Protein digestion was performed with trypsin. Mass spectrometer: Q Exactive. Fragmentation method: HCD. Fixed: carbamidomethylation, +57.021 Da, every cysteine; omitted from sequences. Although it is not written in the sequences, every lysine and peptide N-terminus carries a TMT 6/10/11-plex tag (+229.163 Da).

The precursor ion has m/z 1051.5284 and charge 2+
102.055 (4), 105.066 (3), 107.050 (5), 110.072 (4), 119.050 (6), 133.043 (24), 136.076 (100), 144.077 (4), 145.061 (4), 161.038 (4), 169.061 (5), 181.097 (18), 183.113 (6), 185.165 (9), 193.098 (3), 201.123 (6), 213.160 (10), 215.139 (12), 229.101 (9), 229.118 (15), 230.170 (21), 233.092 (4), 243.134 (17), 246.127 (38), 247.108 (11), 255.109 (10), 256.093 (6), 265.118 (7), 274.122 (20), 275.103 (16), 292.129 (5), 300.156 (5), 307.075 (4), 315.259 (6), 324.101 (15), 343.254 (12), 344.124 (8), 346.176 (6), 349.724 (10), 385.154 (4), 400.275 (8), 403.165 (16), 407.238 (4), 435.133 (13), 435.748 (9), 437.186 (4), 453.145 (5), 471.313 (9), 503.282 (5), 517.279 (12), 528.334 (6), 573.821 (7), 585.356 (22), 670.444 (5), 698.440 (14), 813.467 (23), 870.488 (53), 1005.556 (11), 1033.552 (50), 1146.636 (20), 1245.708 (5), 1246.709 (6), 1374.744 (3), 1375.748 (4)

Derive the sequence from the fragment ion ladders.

The precursor sits at m/z 1051.5284 with charge 2+, so the neutral mass is 2101.042 Da.

Starting from a proton (1.007), the b series reads from the N-terminus:
b1 343.254: +342.247 = L/I with the terminal +229.16
b2 400.275: +57.021 = G
b3 471.313: +71.038 = A
b4 528.334: +57.021 = G
b5 585.356: +57.022 = G
b6 698.440: +113.084 = L/I
b7 813.467: +115.027 = D
b8 870.488: +57.021 = G
b9 1033.552: +163.064 = Y
b10 1146.636: +113.084 = L/I
b11 1245.708: +99.072 = V
b12 1374.744: +129.036 = E
Gap between the last b ion and the whole peptide (MH+, less water): 709.29 = a gap (residues unknown)

So far the sequence reads LGAGGLDGYLVE<gap 709.29>, with masses in place of the unread parts. Read L as L or I.

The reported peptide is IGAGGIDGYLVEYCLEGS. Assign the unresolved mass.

YC[+57.0215]LEGS weighs 709.274, for the gap of 709.29.
Its calculated mass is 2101.024 Da, and the precursor gives 2101.042.

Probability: 90%
Annotated peaks: b1 343.254 | b2 400.275 | b3 471.313 | b4 528.334 | b5 585.356 | b6 698.440 | b7 813.467 | b8 870.488 | b9 1033.552 | b10 1146.636 | b11 1245.708 | b12 1374.744 | y2-H2O 145.061 | a1 315.259 | a6 670.444 | a9 1005.556 | internal LV-CO 185.165 | internal ID-CO 201.123 | internal LV 213.160 | internal LE-CO 215.139 | internal ID 229.118 | internal LE 243.134 | internal CL-CO 246.127 | internal CL 274.122 | internal LEG 300.156 | internal YC 324.101 | internal CLE-H2O 385.154 | internal CLE 403.165 | internal EYC-H2O 435.133 | internal YCL 437.186 | internal EYC 453.145 | Imm-E 102.055 | Imm-C(cam) 133.043 | Imm-Y 136.076 | cleaved tag 230.170 | b11+i 1246.709 | b12+i 1375.748